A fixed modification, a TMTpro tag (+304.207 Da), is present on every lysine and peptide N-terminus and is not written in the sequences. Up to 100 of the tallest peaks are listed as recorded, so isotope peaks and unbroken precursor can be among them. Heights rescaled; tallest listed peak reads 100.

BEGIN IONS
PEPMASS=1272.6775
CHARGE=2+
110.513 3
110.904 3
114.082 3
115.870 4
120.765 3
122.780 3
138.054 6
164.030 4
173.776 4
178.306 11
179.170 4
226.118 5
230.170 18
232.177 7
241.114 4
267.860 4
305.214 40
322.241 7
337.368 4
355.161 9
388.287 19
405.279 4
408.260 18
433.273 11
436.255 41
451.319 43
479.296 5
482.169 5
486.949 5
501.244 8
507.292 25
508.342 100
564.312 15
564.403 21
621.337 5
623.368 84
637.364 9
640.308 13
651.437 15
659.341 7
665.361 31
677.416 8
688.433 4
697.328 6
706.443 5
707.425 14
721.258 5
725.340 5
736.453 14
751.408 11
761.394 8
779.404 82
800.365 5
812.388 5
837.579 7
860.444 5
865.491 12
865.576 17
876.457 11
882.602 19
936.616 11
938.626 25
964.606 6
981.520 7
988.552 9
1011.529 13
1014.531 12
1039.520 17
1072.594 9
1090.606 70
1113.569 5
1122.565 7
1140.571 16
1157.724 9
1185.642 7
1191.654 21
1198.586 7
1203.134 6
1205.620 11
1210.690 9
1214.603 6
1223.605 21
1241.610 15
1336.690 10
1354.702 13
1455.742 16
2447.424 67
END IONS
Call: MAGTNPYTTITPQEINGK, very likely
Modified residues: only the fixed ones
Precursor mass error: -5.7 ppm
Bond coverage: 13 of 17
From protein: Alpha-actinin-1 (Actn1, Q7TPR4)
Protein's organism: Mus musculus
Termini: one end was not made by the enzyme
Stretches of unproven order: P12-N16
Labelled peaks: cleaved tag 305.21, int. PQE 355.16, a1 408.26, b1 436.26, y1 451.32, a2 479.30, b2 507.29, y2 508.34, b3 564.31, a4 637.36, b4 665.36, a5 751.41, b5-H2O 761.39, b5 779.40, b6 876.46, a7 1011.53, b7 1039.52, y7-NH3 1072.59, b8-H2O 1122.57, b8 1140.57, b9-H2O 1223.61, b9 1241.61, b10-H2O 1336.69, b10 1354.70, b11 1455.74

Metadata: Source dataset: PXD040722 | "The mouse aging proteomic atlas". Sample source (organism): Mus musculus. Sample details: strain: C57BL/6J; genotype: wild type; mixed in run: ages 6, 15, 24 and 30 months. The proteins were cleaved with trypsin. Recorded on Orbitrap Fusion Lumos.